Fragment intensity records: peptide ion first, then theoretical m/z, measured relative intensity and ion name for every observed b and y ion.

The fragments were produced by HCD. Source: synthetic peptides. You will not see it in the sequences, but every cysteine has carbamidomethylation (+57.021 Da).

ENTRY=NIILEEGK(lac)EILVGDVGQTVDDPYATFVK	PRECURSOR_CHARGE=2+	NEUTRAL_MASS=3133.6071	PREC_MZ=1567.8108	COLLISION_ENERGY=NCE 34
* 1098.568 = 160 b9
* 1055.504 = 112 y9
* 940.477 = 140 y8
* 825.451 = 999 y7
* 583.345 = 164 b5
* 565.334 = 129 y5
* 494.297 = 183 y4
* 454.302 = 151 b4
* 393.250 = 138 y3
* 341.218 = 622 b3
* 246.181 = 83 y2
* 228.134 = 808 b2
* 147.113 = 72 y1
$$$$

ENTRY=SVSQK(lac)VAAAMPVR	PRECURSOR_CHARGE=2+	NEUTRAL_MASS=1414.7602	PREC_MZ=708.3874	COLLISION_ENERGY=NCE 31
* 1229.667 = 169 y11
* 1142.635 = 78 y10
* 1045.535 = 46 b10
* 1014.576 = 367 y9
* 914.494 = 62 b9
* 843.457 = 4 b8
* 814.460 = 804 y8
* 772.420 = 31 b7
* 715.392 = 999 y7
* 644.355 = 483 y6
* 621.332 = 2 b12++
* 615.337 = 11 y11++
* 602.314 = 156 b5
* 573.318 = 313 y5
* 571.821 = 22 y10++
* 507.792 = 60 y9++
* 502.281 = 390 y4
* 402.198 = 42 b4
* 371.240 = 443 y3
* 351.195 = 10 b6++
* 274.187 = 49 y2
* 274.140 = 65 b3
* 187.108 = 356 b2
* 175.119 = 412 y1
$$$$

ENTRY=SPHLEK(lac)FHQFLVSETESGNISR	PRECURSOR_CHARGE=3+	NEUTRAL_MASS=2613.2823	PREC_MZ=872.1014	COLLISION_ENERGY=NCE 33
* 1703.835 = 28 y15
* 1566.776 = 91 y14
* 1438.717 = 238 y13
* 1323.648 = 17 b10
* 1291.649 = 325 y12
* 1215.606 = 82 y20++
* 1178.565 = 586 y11
* 1147.077 = 103 y19++
* 1090.535 = 91 y18++
* 1079.496 = 999 y10
* 1048.521 = 57 b8
* 1026.013 = 38 y17++
* 992.464 = 215 y9
* 925.955 = 21 y16++
* 911.462 = 67 b7
* 876.441 = 28 b14++
* 863.422 = 348 y8
* 852.421 = 49 y15++
* 768.404 = 39 b12++
* 764.394 = 55 b6
* 762.374 = 160 y7
* 719.862 = 37 y13++
* 718.870 = 127 b11++
* 662.328 = 265 b10++
* 633.331 = 274 y6
* 589.786 = 35 y11++
* 588.793 = 244 b9++
* 564.278 = 29 b5
* 546.299 = 63 y5
* 524.764 = 82 b8++
* 435.235 = 55 b4
* 375.235 = 15 y3
* 322.151 = 164 b3
* 262.151 = 39 y2
* 185.092 = 44 b2
* 175.119 = 100 y1
$$$$